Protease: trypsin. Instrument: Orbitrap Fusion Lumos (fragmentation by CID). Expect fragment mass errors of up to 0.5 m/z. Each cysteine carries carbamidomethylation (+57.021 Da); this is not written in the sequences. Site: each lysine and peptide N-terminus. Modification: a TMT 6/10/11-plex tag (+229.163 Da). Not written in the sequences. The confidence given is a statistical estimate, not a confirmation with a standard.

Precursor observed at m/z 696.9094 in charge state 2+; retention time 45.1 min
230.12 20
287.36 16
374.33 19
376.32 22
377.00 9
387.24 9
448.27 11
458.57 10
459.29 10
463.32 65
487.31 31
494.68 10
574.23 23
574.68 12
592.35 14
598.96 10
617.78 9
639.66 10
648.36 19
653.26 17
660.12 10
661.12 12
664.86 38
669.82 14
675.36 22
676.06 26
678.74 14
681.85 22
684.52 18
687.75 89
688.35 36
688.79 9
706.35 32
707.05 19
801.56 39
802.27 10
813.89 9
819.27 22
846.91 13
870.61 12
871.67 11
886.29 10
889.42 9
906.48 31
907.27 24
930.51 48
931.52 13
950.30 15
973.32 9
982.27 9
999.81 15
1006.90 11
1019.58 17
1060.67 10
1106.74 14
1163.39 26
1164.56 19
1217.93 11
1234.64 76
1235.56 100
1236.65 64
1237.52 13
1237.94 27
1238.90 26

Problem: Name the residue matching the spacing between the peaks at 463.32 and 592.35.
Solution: Spacing 129.03 -> glutamate (E), residue mass 129.04.

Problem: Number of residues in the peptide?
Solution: Its length is 9 residues.

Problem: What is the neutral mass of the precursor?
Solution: The m/z less the proton mass (1.00728), all multiplied by 2, is 1391.804 Da.

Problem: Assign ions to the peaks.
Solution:
376.32,y1 +K
463.32,y2 +S
592.35,y3 +E
706.35,y4 +N
906.48,y6 +SL
1019.58,y7 +I
1106.74,y8 +S
374.33,b2 +GS
487.31,b3 +I
801.56,b6 +SLN
930.51,b7 +E
459.29,a3
687.75,parent-H2O 2+
931.52,b7 13C

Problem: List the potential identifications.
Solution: GSISLNESK
Confidence: firm, 99%

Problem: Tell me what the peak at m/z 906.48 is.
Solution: The ion observed at m/z 906.48 is y6. It represents the last 6 residues (SLNESK), charge 1+.